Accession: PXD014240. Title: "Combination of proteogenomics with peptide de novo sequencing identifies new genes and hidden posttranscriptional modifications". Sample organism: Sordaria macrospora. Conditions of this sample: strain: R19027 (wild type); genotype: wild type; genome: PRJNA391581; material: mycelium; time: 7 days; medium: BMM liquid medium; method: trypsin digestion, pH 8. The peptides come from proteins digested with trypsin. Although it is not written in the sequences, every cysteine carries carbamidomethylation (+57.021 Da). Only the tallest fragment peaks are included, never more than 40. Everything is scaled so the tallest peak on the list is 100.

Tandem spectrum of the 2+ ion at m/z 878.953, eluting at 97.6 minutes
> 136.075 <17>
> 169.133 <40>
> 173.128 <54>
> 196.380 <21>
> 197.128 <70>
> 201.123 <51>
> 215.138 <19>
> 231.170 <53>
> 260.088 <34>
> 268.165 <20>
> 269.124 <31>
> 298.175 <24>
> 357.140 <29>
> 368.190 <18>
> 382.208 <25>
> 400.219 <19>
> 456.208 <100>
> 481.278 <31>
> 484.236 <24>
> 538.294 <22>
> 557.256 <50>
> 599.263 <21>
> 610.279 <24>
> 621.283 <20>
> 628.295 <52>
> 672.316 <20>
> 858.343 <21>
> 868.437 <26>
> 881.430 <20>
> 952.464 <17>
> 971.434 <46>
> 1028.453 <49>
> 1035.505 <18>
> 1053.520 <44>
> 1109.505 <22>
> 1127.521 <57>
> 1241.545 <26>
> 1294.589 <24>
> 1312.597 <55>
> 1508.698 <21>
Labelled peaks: 456.208 (b5), 197.128 (int. PV), 1127.521 (b12), 1312.597 (b15), 173.128 (int. VT-CO), 231.170 (y2), 628.295 (b7), 201.123 (int. VT), 557.256 (b6), 1028.453 (b11), 971.434 (b10), 169.133 (int. PV-CO), 260.088 (b3), 357.140 (b4), 298.175 (int. PVT), 484.236 (int. PVTAD), 610.279 (b7-H2O), 1294.589 (b15-H2O), 1109.505 (b12-H2O), 599.263 (int. PVTADD), 858.343 (b9), 215.138 (int. LT)
Putative IDs:
1. SGDPVTADDLGVGGALTVL, confident
Explained intensity: 69%; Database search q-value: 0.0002; Specificity: one end was not made by the enzyme; Residues the ladder does not order: S1-D3, G13-A15, L16-T17, V18-L19